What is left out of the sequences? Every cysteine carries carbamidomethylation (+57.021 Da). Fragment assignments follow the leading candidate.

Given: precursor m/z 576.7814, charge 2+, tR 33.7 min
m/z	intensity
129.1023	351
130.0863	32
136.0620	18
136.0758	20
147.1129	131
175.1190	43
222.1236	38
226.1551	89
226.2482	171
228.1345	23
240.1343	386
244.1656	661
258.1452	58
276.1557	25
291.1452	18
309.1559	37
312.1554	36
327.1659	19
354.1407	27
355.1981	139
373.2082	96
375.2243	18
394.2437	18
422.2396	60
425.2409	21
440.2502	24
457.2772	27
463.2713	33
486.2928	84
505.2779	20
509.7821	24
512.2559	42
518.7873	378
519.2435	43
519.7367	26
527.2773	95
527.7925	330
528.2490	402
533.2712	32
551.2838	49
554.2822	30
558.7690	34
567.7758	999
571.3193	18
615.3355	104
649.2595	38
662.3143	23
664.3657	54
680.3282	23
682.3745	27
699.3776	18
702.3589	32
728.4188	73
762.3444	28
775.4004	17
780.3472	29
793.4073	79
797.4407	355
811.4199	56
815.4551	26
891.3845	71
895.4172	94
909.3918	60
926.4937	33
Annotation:
precursor-H2O++	567.7758
y_2	244.1656
b_2-H2O	240.1343
y_7-H3PO4	797.4407
y_1-H2O	129.1023
precursor-H3PO4++	527.7925
y_3-H2O	355.1981
y_1	147.1129
y_5	615.3355
y_3	373.2082
y_7	895.4172
y_2-H2O	226.1551
y_4	486.2928
y_6	728.4188
b_7-H2O	891.3845
b_7	909.3918
b_2	258.1452
b_7-H3PO4	811.4199
y_8++	512.2559
b_5-H2O	649.2595
y_8-H3PO4++	463.2713
y_1-NH3	130.0863
b_6	780.3472
b_6-H2O	762.3444
b_6-H3PO4	682.3745
b_4-H3PO4	440.2502
b_3-H3PO4	327.1659
Call: EKS[+79.9663]LEIEPK (very high, 99%)
Modifications: phosphorylation on S3
Formula: C47H82N11O20P
Error: +0.6 ppm
Share of listed intensity explained: 68%
Bonds covered: 8 of 8
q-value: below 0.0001
Order not shown by the fragments: none

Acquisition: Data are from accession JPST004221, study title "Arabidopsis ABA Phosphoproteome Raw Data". Sampled organism(s): Arabidopsis thaliana. Recorded for this sample: strain: Col-0; genotype: wild type; material: shoot; treatment: abscisic acid (ABA); dose: 50 µM; time: 90 min; extract: phosphopeptide enrichment (HAMMOC). Digestion of the proteins employed trypsin. Acquisition: HCD on Q Exactive.